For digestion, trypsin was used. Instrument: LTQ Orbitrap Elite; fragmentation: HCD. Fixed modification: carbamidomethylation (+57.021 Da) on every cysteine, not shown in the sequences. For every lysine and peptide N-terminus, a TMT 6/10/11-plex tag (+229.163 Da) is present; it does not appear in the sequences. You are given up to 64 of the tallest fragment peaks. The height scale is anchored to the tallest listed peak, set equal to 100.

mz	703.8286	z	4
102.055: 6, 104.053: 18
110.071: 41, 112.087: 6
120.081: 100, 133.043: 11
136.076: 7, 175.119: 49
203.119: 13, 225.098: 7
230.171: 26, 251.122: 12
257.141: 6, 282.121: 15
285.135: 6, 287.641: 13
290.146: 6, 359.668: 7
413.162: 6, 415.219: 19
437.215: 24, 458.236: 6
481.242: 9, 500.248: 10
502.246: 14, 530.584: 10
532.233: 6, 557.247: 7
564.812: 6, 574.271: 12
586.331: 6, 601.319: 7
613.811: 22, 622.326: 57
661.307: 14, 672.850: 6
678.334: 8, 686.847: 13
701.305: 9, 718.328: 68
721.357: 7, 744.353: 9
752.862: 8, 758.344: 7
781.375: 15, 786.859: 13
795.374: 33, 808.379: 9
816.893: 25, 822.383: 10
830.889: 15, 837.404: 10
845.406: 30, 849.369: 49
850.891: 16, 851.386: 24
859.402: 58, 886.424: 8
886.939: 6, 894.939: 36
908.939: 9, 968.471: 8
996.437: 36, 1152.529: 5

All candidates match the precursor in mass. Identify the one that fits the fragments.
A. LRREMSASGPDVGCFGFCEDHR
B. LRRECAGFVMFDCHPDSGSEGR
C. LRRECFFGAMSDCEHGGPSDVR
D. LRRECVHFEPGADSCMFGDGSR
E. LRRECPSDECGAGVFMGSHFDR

E: LRRECPSDECGAGVFMGSHFDR. Matched fragment ions of the b and y series: 1 for A, 1 for B, 2 for C, 1 for D and 21 for E.

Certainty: 0.99
Peak annotations: imm(E) (102.055) | imm(M) (104.053) | imm(H) (110.071) | imm(R-NH3) (112.087) | imm(F) (120.081) | imm(C(cam)) (133.043) | y1 (175.119) | int. SH (225.098) | cleaved tag (230.171) | int. HF-CO (257.141) | int. GSH (282.121) | int. HF (285.135) | y4(2+) (287.641) | y2 (290.146) | y6(2+) (359.668) | int. MGSH (413.162) | b8(3+) (415.219) | y3 (437.215) | b9(3+) (458.236) | b11(3+) (530.584) | y4-NH3 (557.247) | b7(2+) (564.812) | y4 (574.271) | b8-NH3(2+) (613.811) | b8(2+) (622.326) | y5 (661.307) | b9-NH3(2+) (678.334) | b9(2+) (686.847) | y6-NH3 (701.305) | y6 (718.328) | b10-NH3(2+) (758.344) | b11-NH3(2+) (786.859) | b11(2+) (795.374) | b12-NH3(2+) (822.383) | b12(2+) (830.889) | y7 (849.369) | b13-NH3(2+) (850.891) | b13-NH3(2+) iso1 (851.386) | b13(2+) (859.402) | b14(2+) (908.939) | y8 (996.437) | y10 (1152.529)